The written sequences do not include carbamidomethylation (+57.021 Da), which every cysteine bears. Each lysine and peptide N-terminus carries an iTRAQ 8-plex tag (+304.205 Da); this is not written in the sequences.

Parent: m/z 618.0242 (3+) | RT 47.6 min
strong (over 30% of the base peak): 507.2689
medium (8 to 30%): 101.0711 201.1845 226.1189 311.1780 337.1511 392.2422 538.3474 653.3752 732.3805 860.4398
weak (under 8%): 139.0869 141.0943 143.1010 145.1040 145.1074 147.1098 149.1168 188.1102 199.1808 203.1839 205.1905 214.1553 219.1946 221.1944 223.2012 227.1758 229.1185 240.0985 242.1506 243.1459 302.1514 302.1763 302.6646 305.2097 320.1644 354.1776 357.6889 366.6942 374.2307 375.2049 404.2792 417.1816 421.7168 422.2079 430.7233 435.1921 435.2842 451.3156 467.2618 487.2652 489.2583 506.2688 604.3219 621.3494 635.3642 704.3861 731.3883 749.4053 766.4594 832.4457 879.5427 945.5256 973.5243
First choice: SDPQQLLLDSK (0.99)
Elemental formula: C67[13C]14H138N20[15N]2O26
Mass error: -3.0 ppm
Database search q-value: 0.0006
Assignments:
y1	451.32
y2	538.35
y3	653.38
y4	766.46
y5	879.54
b1	392.24
b2	507.27
b3	604.32
b4	732.38
b5	860.44
b6	973.52
y3-H2O	635.36
b2-H2O	489.26
a4	704.39
a5	832.45
a6	945.53
internal-LL-CO	199.18
internal-QL-CO	214.16
internal-PQ	226.12
internal-LL	227.18
internal-LD	229.12
internal-QL	242.15
internal-PQQ	354.18
internal-PQQL	467.26
Q immonium	101.07
whole tag	305.21

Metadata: Sampled organism(s): Rattus rattus. Peptides were generated by digestion with trypsin. Instrument: LTQ Orbitrap Velos (fragmentation by HCD).